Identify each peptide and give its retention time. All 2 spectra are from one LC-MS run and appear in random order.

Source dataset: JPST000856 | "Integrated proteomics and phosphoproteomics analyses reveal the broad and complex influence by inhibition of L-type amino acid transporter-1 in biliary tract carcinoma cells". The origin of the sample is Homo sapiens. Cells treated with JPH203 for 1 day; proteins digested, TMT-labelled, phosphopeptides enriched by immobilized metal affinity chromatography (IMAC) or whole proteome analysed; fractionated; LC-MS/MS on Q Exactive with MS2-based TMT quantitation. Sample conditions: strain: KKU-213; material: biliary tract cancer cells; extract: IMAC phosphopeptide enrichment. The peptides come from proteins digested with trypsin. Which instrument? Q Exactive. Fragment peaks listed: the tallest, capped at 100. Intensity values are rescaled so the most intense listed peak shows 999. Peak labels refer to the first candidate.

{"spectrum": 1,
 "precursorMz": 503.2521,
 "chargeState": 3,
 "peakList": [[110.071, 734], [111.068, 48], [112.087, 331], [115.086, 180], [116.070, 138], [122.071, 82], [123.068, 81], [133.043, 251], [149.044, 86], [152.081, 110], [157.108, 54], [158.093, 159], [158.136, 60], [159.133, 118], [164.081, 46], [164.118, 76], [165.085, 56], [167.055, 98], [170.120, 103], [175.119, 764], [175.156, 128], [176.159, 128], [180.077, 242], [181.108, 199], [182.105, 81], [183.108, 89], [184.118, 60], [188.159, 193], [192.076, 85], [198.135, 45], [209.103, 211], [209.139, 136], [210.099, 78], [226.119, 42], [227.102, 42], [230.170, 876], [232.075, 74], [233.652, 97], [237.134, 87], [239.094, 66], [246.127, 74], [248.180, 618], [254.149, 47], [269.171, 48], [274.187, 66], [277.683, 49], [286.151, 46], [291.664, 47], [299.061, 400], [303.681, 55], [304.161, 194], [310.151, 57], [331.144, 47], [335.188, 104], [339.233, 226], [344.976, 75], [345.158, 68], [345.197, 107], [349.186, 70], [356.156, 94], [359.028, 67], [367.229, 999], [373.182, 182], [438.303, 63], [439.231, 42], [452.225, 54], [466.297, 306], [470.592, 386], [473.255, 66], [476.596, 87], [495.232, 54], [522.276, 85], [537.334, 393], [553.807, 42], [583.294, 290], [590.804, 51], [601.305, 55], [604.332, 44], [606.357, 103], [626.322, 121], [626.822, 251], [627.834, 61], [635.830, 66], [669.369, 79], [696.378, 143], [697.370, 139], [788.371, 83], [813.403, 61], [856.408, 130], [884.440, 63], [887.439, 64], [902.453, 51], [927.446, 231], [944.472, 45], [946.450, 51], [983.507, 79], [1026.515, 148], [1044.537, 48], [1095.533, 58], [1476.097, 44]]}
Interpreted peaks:
175.119	y1
304.161	y2
367.229	b1
184.118	b1²⁺
466.297	b2
233.652	b2²⁺
537.334	b3
269.171	b3²⁺
697.370	b4
349.186	b4²⁺
157.108	y1-H2O
158.093	y1-NH3
286.151	y2-H2O
373.182	y3-H3PO4
944.472	y8-H3PO4
522.276	y9-H3PO4²⁺
553.807	b8-H3PO4²⁺
339.233	a1
438.303	a2
669.369	a4
470.592	parent-H3PO4³⁺
331.144	internal VAC(cam)
345.158	internal AC(cam)L
110.071	H immonium
112.087	R-NH3 immonium
133.043	C(cam) immonium
230.170	intact tag
Likeliest peptide: (tmt)-HVAC(cam)LARS(ph)ER (99%)
Eluted at 33.9 min

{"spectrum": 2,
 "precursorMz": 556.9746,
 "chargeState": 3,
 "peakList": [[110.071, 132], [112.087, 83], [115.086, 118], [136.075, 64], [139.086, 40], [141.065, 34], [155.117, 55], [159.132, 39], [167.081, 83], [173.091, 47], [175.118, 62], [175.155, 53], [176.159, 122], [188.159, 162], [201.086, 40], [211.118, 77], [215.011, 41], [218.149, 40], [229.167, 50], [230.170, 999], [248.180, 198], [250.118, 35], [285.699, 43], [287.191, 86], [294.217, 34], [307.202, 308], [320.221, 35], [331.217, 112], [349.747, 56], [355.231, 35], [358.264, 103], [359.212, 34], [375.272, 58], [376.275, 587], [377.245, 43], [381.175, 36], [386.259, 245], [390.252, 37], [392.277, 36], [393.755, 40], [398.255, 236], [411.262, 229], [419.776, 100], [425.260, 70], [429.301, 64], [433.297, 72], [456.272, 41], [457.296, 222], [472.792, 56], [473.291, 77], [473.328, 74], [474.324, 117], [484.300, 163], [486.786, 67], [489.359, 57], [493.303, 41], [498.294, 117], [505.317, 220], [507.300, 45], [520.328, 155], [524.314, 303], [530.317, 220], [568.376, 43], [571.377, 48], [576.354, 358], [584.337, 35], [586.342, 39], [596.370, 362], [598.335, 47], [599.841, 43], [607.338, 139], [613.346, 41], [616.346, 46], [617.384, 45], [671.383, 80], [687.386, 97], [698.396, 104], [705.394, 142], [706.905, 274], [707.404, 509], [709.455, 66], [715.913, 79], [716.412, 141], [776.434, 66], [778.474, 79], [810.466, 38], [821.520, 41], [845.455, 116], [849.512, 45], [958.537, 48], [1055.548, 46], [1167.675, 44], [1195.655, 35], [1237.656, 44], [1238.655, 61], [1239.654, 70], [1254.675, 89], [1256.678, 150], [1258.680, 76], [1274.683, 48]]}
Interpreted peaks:
376.275	y1
505.317	y2
576.354	y3
705.394	y4
776.434	y5
287.191	b1
386.259	b2
457.296	b3
307.202	b4²⁺
687.386	y4-H2O
845.455	y6-H3PO4
958.537	y7-H3PO4
596.370	b4-NH3
709.455	b5-NH3
355.231	b5-NH3²⁺
398.255	b6-H3PO4²⁺
498.294	b8-H3PO4²⁺
1195.655	b10-H3PO4
598.335	b10-H3PO4²⁺
358.264	a2
429.301	a3
524.314	parent-H3PO4³⁺
112.087	R-NH3 immonium
230.170	intact tag
Likeliest peptide: (tmt)-GVARLS(ph)AEAEK(tmt) (99%)
Eluted at 50.4 min